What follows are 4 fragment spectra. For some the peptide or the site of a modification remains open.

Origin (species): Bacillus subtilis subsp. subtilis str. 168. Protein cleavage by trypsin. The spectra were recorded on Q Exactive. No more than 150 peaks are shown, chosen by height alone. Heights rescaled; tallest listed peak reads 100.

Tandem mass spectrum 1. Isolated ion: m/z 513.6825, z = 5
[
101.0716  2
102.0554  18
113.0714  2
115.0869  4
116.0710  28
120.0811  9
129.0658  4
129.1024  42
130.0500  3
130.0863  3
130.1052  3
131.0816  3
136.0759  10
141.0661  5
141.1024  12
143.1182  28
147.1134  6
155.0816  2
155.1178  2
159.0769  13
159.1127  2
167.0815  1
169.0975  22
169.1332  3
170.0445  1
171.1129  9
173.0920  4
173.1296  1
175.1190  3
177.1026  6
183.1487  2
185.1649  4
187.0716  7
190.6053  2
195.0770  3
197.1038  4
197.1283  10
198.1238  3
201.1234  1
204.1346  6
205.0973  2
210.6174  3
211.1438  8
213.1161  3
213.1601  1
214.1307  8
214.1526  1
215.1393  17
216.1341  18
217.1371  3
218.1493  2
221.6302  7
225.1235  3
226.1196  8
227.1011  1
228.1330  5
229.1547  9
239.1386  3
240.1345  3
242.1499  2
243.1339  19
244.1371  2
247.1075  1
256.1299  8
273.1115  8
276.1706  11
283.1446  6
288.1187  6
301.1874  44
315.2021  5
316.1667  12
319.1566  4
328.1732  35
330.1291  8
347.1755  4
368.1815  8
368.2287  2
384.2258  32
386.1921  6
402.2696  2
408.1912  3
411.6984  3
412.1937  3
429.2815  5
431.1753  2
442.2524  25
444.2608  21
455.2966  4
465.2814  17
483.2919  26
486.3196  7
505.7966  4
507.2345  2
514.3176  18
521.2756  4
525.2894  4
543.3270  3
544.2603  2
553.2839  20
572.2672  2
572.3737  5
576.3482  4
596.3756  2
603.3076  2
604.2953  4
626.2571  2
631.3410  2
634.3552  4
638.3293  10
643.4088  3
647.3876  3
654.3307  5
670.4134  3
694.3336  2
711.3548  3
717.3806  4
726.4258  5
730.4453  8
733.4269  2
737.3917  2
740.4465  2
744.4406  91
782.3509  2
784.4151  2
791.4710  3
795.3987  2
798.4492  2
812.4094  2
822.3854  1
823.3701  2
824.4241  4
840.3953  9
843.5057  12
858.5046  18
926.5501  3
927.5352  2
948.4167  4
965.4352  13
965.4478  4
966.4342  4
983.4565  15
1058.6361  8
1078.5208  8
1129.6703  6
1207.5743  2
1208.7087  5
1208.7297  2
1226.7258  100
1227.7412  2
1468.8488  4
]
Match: GRNPQTGEE[Methyl]IEIPASKVPAFKPGK
Probability: 85%
Species: Bacillus subtilis
Fragment ions:
  101.0716 imm(Q)
  102.0554 imm(E)
  120.0811 imm(F)
  129.1024 y1-H2O+
  130.0863 y1-NH3+
  130.1052 y1-H2O+ iso1
  131.0816 TG-CO internal
  141.0661 TG-H2O internal
  141.1024 PA-CO internal
  147.1134 y1+
  155.0816 PG internal
  159.0769 TG internal
  169.0975 PA internal
  169.1332 VP-CO internal
  183.1487 IP-CO internal
  187.0716 GE internal
  197.1038 b2-NH3+
  197.1283 VP internal
  198.1238 PQ-CO internal
  204.1346 y2+
  211.1438 IP internal
  213.1161 b4++
  214.1307 b2+
  215.1393 IE-CO internal
  216.1341 SK internal
  217.1371 SK internal iso1
  225.1235 IE-H2O internal
  226.1196 PQ internal
  243.1339 IE internal
  244.1371 IE internal iso1
  256.1299 PAS internal
  276.1706 FK internal
  288.1187 TGE internal
  301.1874 y3+
  315.2021 SKV internal
  316.1667 PAF internal
  319.1566 b6-NH3++
  328.1732 b3+
  330.1291 GEE[Methyl] internal
  347.1755 b7-H2O++
  368.1815 EE[Methyl]I-H2O internal
  384.2258 PASK internal
  386.1921 EE[Methyl]I internal
  411.6984 b8-H2O++
  429.2815 y4+
  431.1753 TGEE[Methyl] internal
  444.2608 PAFK internal
  483.2919 PASKV internal
  525.2894 a5+
  553.2839 b5+
  576.3482 y5+
  604.2953 b11-H2O++
  647.3876 y6+
  654.3307 b6+
  670.4134 y13++
  694.3336 b7-NH3+
  711.3548 b7+
  744.4406 y7+
  791.4710 y15++
  822.3854 b8-H2O+
  823.3701 b8-NH3+
  840.3953 b8+
  843.5057 y8+
  965.4478 b9-H2O+
  983.4565 b9+
  1058.6361 y10+
  1078.5208 b10-H2O+
  1129.6703 y11+
  1207.5743 b11-H2O+
  1208.7087 y12-H2O+
  1226.7258 y12+
  1468.8488 y14+

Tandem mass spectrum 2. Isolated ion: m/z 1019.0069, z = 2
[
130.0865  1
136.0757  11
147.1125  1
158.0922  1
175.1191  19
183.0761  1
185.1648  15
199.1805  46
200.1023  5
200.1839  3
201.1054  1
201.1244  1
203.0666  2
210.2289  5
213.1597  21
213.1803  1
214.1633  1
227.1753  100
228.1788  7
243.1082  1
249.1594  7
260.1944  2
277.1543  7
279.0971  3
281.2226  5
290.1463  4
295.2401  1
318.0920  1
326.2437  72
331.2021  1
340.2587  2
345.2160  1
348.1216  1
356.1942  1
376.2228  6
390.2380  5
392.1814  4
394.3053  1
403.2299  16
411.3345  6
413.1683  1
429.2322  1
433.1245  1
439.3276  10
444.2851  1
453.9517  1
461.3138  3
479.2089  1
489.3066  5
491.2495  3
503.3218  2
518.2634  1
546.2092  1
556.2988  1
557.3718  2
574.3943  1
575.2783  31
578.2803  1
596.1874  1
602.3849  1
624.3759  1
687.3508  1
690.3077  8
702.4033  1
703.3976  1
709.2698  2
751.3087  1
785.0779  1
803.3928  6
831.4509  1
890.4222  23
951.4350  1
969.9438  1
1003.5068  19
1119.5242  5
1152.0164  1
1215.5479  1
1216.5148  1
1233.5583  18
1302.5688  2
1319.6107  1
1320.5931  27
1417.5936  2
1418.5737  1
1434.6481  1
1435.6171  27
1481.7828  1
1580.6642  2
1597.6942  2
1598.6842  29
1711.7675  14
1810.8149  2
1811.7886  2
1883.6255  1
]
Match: LIVLYDSN[Deamidated]DISLDGDLDR
Probability: 65%
Fragment ions:
  136.0757 imm(Y)
  158.0922 y1-NH3+
  175.1191 y1+
  185.1648 IV-CO internal
  199.1805 a2+
  200.1839 a2+ iso1
  201.1244 IS internal
  203.0666 DS internal
  213.1597 IV internal
  214.1633 IV internal iso1
  227.1753 b2+
  228.1788 b2+ iso1
  249.1594 LY-CO internal
  277.1543 LY internal
  279.0971 YD internal
  290.1463 y2+
  318.0920 DSN[Deamidated] internal
  326.2437 b3+
  376.2228 VLY internal
  392.1814 LYD internal
  403.2299 y3+
  411.3345 a4+
  429.2322 DISL internal
  439.3276 b4+
  489.3066 IVLY internal
  491.2495 VLYD internal
  575.2783 y5+
  690.3077 y6+
  803.3928 y7+
  890.4222 y8+
  1003.5068 y9+
  1215.5479 y11-H2O+
  1233.5583 y11+
  1320.5931 y12+
  1435.6171 y13+
  1580.6642 y14-H2O+
  1598.6842 y14+
  1711.7675 y15+

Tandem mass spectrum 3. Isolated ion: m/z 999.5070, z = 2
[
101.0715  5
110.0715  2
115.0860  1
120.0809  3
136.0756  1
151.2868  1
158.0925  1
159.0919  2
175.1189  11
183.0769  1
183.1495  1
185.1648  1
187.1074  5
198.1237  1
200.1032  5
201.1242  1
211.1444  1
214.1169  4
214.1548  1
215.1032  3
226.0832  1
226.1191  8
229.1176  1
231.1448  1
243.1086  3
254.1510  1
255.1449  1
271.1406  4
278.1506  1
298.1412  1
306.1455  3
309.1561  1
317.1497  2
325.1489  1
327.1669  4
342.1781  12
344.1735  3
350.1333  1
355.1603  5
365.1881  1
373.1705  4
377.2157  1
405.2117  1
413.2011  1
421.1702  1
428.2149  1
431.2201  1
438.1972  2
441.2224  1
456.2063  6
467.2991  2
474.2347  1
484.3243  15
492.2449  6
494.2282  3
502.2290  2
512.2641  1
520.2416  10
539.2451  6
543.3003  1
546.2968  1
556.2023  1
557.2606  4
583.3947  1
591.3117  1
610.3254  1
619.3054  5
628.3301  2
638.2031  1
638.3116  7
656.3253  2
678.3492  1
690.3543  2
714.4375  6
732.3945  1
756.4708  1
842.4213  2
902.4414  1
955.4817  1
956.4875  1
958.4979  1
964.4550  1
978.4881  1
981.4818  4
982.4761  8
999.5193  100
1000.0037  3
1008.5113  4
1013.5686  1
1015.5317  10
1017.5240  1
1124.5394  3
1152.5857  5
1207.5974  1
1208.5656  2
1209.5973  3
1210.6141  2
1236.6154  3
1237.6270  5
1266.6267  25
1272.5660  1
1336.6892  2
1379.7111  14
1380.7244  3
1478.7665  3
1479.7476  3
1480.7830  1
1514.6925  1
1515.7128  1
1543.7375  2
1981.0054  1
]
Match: no peptide assigned

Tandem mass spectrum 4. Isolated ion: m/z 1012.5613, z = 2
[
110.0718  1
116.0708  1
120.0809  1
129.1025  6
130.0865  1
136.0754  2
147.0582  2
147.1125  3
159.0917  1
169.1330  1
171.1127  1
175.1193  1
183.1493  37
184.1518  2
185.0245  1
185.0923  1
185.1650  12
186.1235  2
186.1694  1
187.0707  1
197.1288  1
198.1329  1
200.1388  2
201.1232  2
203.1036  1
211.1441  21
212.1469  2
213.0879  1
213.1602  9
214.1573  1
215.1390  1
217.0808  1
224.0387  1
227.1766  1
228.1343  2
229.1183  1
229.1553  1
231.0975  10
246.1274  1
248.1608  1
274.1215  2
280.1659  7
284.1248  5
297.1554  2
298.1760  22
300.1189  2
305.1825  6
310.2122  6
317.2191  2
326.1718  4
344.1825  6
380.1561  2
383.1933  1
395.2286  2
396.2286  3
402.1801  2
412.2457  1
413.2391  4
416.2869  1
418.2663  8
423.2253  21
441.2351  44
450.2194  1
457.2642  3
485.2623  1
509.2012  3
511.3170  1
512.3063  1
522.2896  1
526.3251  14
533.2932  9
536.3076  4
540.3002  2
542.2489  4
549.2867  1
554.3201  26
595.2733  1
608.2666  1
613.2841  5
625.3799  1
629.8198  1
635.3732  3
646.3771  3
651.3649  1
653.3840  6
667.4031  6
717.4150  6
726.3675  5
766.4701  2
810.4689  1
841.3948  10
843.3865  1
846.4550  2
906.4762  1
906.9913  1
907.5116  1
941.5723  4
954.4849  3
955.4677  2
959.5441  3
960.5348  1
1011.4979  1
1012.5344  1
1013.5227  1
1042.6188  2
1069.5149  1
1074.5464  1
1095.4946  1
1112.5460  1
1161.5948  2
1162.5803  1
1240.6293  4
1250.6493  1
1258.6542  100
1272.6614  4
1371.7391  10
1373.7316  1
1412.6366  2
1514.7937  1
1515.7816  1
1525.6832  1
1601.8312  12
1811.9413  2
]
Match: IVPISE[Methyl]IPSDLEAIDIGTK
Probability: 90%
Species: Bacillus subtilis
Fragment ions:
  129.1025 y1-H2O+
  130.0865 y1-NH3+
  147.1125 y1+
  185.1650 a2+
  186.1694 a2+ iso1
  213.1602 b2+
  248.1608 y2+
  280.1659 PIS-H2O internal
  298.1760 PIS internal
  300.1189 PSD internal
  305.1825 y3+
  310.2122 b3+
  326.1718 ISE[Methyl]-H2O internal
  344.1825 ISE[Methyl] internal
  413.2391 AIDI internal
  418.2663 y4+
  441.2351 PISE[Methyl] internal
  457.2642 ISE[Methyl]I internal
  533.2932 y5+
  542.2489 PSDLE internal
  554.3201 PISE[Methyl]I internal
  613.2841 PSDLEA internal
  635.3732 b6-H2O+
  646.3771 y6+
  653.3840 b6+
  717.4150 y7+
  766.4701 b7+
  846.4550 y8+
  906.4762 y17++
  959.5441 y9+
  1161.5948 y11+
  1240.6293 y12-H2O+
  1258.6542 y12+
  1371.7391 y13+
  1514.7937 y14+
  1601.8312 y15+
  1811.9413 y17+